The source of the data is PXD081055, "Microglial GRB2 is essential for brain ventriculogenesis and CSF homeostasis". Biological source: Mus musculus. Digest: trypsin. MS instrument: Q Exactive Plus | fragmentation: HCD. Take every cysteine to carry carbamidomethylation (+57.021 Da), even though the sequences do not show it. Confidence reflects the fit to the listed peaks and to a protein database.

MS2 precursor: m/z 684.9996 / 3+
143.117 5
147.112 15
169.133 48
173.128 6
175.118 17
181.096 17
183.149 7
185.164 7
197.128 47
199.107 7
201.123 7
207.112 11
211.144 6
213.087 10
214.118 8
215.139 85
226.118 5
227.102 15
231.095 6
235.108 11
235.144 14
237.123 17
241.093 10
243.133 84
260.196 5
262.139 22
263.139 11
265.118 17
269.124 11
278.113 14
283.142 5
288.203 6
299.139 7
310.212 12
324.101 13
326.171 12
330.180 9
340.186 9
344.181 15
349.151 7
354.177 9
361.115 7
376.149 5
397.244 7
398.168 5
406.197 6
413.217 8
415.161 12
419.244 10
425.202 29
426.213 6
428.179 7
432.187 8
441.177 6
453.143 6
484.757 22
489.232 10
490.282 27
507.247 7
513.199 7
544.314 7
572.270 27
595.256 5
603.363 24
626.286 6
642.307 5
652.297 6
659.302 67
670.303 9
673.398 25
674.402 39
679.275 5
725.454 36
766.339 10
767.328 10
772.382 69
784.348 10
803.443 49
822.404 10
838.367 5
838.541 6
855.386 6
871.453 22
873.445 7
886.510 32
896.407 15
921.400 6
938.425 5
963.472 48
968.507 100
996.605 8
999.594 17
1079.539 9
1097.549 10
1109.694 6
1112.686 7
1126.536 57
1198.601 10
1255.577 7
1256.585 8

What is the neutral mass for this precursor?
Multiplying (m/z − 1.00728) by 3 gives a neutral mass of 2051.977 Da.

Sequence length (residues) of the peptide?
It contains 17 residues.

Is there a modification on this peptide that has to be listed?
Nope.

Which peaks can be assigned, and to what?
147.11	y1 +K
262.14	y2 +D
425.20	y3 +Y
572.27	y4 +F
659.30	y5 +S
772.38	y6 +I
871.45	y7 +V
968.51	y8 +P
484.76	y8(2+)
1097.55	y9 +E
1198.60	y10 +T
243.13	b2 +LE
344.18	b3 +T
507.25	b4 +Y
670.30	b5 +Y
784.35	b6 +N
855.39	b7 +A
1079.54	y9-H2O
326.17	b3-H2O
489.23	b4-H2O
652.30	b5-H2O
766.34	b6-H2O
767.33	b6-NH3
838.37	b7-NH3
938.43	b8-H2O
215.14	a2
169.13	int. PV-CO
173.13	int. IS-CO
197.13	int. PV
199.11	int. EP-CO
201.12	int. IS
207.11	int. SF-CO
213.09	int. ET-H2O
227.10	int. EP
231.10	int. ET
235.11	int. SF
237.12	int. TY-CO
265.12	int. TY
278.11	int. YN
310.21	int. PVI
349.15	int. YNA
397.24	int. PVIS
398.17	int. SFY
428.18	int. TYY
441.18	int. YYN
513.20	int. SFYD
544.31	int. PVISF

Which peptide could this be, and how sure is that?
LETYYNATEPVISFYDK
Match probability: 0.99
Other contenders: none in contention

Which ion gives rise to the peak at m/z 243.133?
The peak at m/z 243.133 belongs to b2, i.e. the first 2 residues (LE), charge 1+.

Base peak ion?
For m/z 968.507, the assignment is y8: the last 8 residues (PVISFYDK), charge 1+.